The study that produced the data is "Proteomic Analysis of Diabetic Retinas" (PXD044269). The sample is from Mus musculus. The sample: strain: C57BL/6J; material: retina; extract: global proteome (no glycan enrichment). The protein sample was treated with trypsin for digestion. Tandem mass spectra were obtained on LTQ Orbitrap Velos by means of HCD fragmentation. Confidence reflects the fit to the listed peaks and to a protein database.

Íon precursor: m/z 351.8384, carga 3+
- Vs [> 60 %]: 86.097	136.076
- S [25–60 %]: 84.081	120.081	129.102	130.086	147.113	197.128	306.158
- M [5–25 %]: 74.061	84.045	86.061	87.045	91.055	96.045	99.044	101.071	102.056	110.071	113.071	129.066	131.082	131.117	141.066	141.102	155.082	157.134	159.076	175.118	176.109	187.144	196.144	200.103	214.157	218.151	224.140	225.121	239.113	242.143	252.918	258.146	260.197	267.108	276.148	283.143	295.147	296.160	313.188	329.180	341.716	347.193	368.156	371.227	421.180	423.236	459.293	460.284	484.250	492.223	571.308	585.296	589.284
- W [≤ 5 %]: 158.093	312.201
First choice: GTYFTHEAK
Chance of being right: 0.99
Close rivals: none found
Modified residues: none | Monoisotopic mass: 1052.4927 Da | Mass error: +0.6 ppm | Share of listed intensity explained: 44% | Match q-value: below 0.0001 | Protein match: Cell adhesion molecule 1 (Cadm1, Q8R5M8) | Protein's organism: Mus musculus
Annotation:
ion	m/z
y1^2+	74.061
imm. E-H2O	84.045
imm. K-NH3	84.081
imm. E	102.056
imm. H	110.071
imm. F	120.081
y1-H2O	129.102
y1-NH3	130.086
a2	131.082
imm. Y	136.076
b2-H2O	141.066
y1	147.113
b2	159.076
y2	218.151
y3-H2O	329.180
y3	347.193
internal THE	368.156
y4	484.250
y5	585.296